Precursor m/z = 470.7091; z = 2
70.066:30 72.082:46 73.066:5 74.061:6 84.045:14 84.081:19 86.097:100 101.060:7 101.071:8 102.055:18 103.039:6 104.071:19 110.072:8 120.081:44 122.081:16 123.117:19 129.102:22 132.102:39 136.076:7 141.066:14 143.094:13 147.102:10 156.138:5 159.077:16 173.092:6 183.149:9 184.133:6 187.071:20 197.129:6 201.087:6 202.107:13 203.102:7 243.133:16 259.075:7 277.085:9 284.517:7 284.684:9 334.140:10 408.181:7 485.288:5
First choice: ADFAQM[Oxidation]EL, probability 95%
PTMs: oxidation on M6
Chemical formula: C40H61N9O15S
Calculated monoisotopic mass: 939.4008 Da
Precursor mass error: +3.0 ppm
Matched intensity: 46%
Bond coverage: 4 of 7
Precursor neutral mass: 939.404 Da
Stretches of unproven order: A1-D2, A4-Q5, M6-E7
Matched peaks: 84.045 E-H2O immonium, 86.097 L/I immonium, 101.071 Q immonium, 102.055 E immonium, 120.081 F immonium, 132.102 y1, 159.077 a2, 187.071 b2, 243.133 y2-H2O, 334.140 b3, 408.181 y3

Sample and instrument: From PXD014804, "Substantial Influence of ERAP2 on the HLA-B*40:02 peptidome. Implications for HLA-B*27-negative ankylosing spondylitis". Species of origin: Homo sapiens. Experimental condition: strain: HMy2.C1R transfected with HLA-B*40:02; material: B lymphoblastoid cells; extract: HLA class I-bound peptides (W6/32 immunoaffinity, acid elution). No enzymatic digestion preceded the measurement of these peptides. Spectra from Q Exactive, fragmentation method HCD.